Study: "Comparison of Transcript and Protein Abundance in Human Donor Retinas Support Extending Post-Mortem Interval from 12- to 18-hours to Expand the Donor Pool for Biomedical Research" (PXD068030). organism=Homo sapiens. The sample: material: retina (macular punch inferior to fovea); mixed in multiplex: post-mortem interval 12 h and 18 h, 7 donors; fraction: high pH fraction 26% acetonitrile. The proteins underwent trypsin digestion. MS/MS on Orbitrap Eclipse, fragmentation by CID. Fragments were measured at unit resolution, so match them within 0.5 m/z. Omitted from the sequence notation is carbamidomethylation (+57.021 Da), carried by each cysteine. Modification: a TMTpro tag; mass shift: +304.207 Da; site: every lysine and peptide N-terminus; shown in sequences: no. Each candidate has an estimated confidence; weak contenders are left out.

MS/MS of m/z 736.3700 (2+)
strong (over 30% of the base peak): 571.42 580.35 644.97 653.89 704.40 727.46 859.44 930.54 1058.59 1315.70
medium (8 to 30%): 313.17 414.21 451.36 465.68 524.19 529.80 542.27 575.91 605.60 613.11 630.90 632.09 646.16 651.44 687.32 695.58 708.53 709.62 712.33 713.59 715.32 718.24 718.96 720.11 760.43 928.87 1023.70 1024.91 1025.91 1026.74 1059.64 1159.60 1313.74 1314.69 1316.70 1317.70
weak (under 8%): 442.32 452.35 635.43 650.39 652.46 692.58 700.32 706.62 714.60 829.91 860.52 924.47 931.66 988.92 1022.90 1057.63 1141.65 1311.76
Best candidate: HGFNVAQTM[+15.9949]F
Estimated probability: 99%
Cleavages seen: 7 of 9
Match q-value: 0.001
Peptide ends: one end was not made by the enzyme
Peak labels: 313.17 y(2)+ | 414.21 y(3)+ | 442.32 b(1)+ | 524.19 y(4)-H2O+ | 529.80 b(7)++ | 542.27 y(4)+ | 580.35 b(8)++ | 613.11 y(5)+ | 653.89 b(9)++ | 712.33 y(6)+ | 727.46 precursor-H2O++ | 760.43 b(4)+ | 859.44 b(5)+ | 860.52 b(5)+ M+1 | 930.54 b(6)+ | 931.66 b(6)+ M+1 | 1058.59 b(7)+ | 1059.64 b(7)+ M+1 | 1141.65 b(8)-H2O+ | 1159.60 b(8)+